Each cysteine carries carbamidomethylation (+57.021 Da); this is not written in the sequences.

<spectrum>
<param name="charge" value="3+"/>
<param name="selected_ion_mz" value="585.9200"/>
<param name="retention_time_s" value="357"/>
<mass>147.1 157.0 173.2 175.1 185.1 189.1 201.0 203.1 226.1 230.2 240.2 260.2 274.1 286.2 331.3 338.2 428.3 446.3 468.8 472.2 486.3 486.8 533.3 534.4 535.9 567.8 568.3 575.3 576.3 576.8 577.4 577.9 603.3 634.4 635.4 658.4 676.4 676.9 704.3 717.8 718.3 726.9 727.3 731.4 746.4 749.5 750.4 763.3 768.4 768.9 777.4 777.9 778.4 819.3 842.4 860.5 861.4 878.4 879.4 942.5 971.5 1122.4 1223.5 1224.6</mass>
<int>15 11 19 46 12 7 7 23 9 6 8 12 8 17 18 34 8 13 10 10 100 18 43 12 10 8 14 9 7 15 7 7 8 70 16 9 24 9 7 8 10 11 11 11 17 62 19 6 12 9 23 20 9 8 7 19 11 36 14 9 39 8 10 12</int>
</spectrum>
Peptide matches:
#1 DSTTKDDDEDTSDALK (99%)
Elemental formula: C68H110N18O36 | Precursor mass error: +2.9 ppm | Share of listed intensity explained: 53% | Backbone bonds with an ion: 10 of 15 | From protein: Threonine--tRNA ligase (thrS, A9A2B1) | Position in protein: 136-151 | Organism: Nitrosopumilus maritimus | Observed mass: 1754.738 Da | Residues the ladder does not order: D1-S2, K5-D7, D8-E9, T11-S12
Ion assignments: {"147.1": "y1", "175.1": "a2", "185.1": "b2-H2O", "203.1": "b2", "260.2": "y2", "286.2": "b3-H2O", "331.3": "y3", "428.3": "y4-H2O", "446.3": "y4", "533.3": "y5 or b5", "603.3": "b11-H2O(2+) or y11-H2O(2+)", "634.4": "y6", "635.4": "y6 M+1", "676.4": "y12(2+)", "704.3": "b13-H2O(2+)", "717.8": "y13-H2O(2+)", "726.9": "y13(2+)", "731.4": "y7-H2O", "746.4": "b7-NH3", "749.5": "y7", "750.4": "y7 M+1", "763.3": "b7", "768.4": "y14-H2O(2+)", "777.4": "y14(2+)", "860.5": "y8-H2O or b8-H2O", "878.4": "y8 or b8", "1122.4": "b10", "1223.5": "y11 or b11"}

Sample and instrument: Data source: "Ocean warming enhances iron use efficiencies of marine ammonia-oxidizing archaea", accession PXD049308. The sample comes from Nitrosopumilus maritimus SCM1. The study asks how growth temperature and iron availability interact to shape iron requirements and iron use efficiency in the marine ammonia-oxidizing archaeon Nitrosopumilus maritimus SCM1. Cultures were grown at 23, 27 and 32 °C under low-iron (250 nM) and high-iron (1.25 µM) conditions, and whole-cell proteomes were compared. Experimental condition: strain: SCM1; material: whole cells; medium: trace metal clean medium with 1 mM ammonia. Proteins were digested with trypsin. Data acquired on Orbitrap Fusion. Low-resolution MS/MS; allow 0.5 m/z on fragment masses.